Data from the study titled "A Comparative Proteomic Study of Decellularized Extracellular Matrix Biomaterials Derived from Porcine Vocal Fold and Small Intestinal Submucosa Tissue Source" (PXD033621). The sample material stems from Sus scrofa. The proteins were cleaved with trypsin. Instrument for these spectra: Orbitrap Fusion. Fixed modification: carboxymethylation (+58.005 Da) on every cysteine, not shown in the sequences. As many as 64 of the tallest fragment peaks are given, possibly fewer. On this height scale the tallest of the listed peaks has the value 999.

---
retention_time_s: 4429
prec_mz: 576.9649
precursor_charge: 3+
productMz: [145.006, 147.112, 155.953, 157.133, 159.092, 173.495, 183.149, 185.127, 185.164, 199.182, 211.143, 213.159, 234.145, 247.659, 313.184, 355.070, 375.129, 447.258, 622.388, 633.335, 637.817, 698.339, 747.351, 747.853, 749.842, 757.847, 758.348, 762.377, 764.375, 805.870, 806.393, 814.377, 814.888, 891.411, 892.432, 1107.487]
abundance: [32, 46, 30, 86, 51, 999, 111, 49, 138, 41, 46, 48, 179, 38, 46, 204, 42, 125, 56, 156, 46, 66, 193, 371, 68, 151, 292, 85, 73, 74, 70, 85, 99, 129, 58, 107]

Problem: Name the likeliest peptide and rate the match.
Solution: ALQPIVSEEEWAQTK, 99%

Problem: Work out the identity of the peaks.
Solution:
y5 633.335
y7 891.411
y4 447.258
y9 1107.487
a2 157.133
y6 762.377
y13-NH3++ 764.375
b6 622.388
imm W 159.092
b2 185.127
b3 313.184
y1 147.112

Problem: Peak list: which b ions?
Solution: b2, b3 and b6.

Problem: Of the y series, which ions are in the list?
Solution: y1, y4, y5, y6, y7 and y9.

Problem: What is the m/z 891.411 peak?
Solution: Identity of m/z 891.411: y7 - the last 7 residues (EEWAQTK), charge 1+.

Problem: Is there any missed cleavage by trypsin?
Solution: None.